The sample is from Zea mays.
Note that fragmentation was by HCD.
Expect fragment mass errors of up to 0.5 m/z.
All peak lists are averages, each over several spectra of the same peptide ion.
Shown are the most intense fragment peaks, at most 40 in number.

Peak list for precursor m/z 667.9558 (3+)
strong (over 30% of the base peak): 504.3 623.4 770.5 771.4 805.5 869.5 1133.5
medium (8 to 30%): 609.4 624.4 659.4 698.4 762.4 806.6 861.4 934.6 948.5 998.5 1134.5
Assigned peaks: y5 623.4; y5 iso1 624.4; y6 770.5; y6 iso1 771.4; y7 869.5; y8 998.5; b11 1133.5; b11 iso1 1134.5
Ranking: {"ADGKPGM(ox)SDEEVM(ox)DFVSR": "60%"}